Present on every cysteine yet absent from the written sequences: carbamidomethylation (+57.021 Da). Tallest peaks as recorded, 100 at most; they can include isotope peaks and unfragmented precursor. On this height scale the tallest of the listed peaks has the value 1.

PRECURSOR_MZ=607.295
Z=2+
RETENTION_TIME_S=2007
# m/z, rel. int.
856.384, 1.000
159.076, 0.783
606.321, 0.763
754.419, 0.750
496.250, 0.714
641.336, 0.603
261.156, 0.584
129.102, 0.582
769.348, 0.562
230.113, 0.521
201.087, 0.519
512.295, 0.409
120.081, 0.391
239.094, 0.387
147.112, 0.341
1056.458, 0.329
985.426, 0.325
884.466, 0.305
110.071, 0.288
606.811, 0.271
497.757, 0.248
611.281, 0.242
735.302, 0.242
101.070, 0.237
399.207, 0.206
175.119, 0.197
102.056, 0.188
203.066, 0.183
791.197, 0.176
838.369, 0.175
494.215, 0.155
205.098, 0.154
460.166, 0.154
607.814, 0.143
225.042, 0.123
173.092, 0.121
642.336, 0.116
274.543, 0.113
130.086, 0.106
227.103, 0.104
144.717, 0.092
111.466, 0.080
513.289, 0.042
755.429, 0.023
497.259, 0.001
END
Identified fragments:
m/z 175.119: y1
m/z 399.207: y3
m/z 512.295: y4
m/z 641.336: y5
m/z 754.419: y6
m/z 203.066: b2
m/z 460.166: b4
m/z 101.070: imm Q
m/z 102.056: imm E
m/z 110.071: imm H
m/z 642.336: y5 isotope
m/z 755.429: y6 isotope
Putative IDs:
1. SDQELEISHR 99%
Mods: none
Chemical formula: C49H80N16O20
Calculated monoisotopic mass: 1212.5735 Da
Explained intensity: 24%
Bond coverage: 6 of 9
Precursor neutral mass: 1212.575 Da

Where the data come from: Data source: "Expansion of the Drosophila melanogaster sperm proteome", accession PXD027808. The sample comes from Drosophila melanogaster. Sample details: strain: w1118; material: sperm from seminal vesicles; time: 7 days old; medium: cornmeal medium. enzyme=trypsin. The data come from Q Exactive.